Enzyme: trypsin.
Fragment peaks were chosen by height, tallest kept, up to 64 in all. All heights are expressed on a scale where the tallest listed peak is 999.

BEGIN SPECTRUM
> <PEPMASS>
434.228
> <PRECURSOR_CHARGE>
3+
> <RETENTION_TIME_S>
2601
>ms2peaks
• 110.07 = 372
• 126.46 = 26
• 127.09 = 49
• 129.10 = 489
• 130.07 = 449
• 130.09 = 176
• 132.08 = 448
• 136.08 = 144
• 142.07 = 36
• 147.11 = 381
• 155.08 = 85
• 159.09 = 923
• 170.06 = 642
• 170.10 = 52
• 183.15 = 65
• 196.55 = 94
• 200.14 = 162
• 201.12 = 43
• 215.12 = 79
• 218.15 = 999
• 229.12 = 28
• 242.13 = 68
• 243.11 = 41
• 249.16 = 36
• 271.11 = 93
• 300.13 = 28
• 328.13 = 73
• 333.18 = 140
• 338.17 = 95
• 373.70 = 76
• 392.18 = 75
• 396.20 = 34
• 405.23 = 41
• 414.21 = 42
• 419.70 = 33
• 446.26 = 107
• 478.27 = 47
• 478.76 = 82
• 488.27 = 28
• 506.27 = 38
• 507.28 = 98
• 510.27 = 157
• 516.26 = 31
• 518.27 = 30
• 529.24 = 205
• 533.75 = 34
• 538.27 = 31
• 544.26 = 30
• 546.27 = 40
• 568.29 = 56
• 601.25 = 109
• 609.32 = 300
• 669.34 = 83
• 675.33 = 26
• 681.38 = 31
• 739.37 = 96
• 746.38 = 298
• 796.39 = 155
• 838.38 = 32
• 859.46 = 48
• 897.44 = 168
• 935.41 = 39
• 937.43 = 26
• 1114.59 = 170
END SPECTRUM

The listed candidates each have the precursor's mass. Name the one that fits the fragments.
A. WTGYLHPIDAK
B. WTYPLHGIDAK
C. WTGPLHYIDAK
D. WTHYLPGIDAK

(C)
The number of matched b and y ions is 7 for A, 6 for B, 11 for C and 6 for D.

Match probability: 99%
Peak identities: 127.09 [int. GP-CO]; 129.10 [y1-H2O]; 130.09 [y1-NH3]; 136.08 [imm. Y]; 147.11 [y1]; 155.08 [int. GP]; 159.09 [imm. W]; 200.14 [y2-H2O]; 201.12 [y2-NH3]; 215.12 [y4-NH3^2]; 218.15 [y2]; 229.12 [int. ID]; 333.18 [y3]; 373.70 [y6^2]; 392.18 [int. YID]; 405.23 [int. GPLH]; 414.21 [int. LHY]; 446.26 [y4]; 478.76 [y8^2]; 507.28 [y9^2]; 529.24 [int. HYID]; 609.32 [y5]; 739.37 [int. PLHYID]; 746.38 [y6]; 859.46 [y7]; 1114.59 [y10]